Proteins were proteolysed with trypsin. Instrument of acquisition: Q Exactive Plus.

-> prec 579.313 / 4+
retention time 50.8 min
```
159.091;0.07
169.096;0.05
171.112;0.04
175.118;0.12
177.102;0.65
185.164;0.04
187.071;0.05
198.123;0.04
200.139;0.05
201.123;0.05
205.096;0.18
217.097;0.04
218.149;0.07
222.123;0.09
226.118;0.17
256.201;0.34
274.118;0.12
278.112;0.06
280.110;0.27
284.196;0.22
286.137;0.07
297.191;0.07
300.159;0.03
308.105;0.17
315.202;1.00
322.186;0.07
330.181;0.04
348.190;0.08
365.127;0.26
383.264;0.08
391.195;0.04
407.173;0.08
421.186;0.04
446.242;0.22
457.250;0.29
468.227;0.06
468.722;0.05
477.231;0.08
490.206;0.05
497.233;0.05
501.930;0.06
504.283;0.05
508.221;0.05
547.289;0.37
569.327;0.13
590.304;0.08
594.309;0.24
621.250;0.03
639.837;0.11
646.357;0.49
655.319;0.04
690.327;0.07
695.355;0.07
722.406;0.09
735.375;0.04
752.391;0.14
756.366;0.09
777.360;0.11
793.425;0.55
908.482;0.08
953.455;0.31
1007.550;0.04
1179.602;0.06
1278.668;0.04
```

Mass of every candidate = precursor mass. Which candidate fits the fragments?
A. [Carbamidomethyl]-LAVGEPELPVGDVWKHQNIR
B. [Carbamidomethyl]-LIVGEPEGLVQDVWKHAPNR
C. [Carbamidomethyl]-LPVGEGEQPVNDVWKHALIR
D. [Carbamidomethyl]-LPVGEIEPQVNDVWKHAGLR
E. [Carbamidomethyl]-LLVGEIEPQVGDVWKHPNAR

E ([Carbamidomethyl]-LLVGEIEPQVGDVWKHPNAR). The counts of b and y ions that match are 2 for A, 11 for B, 3 for C, 2 for D and 17 for E.

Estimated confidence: 0.90
Peak labels: 175.118 y(1); 457.250 y(4); 594.309 y(5); 722.406 y(6); 908.482 y(7); 1007.550 y(8); 504.283 y(8)²⁺; 1179.602 y(10); 590.304 y(10)²⁺; 1278.668 y(11); 639.837 y(11)²⁺; 752.391 y(13)²⁺; 501.930 y(13)³⁺; 171.112 b(1); 284.196 b(2); 383.264 b(3); 569.327 b(5); 695.355 y(12)-NH3²⁺; 256.201 a(2); 286.137 int VGE; 497.233 int PQVGD; 159.091 immonium W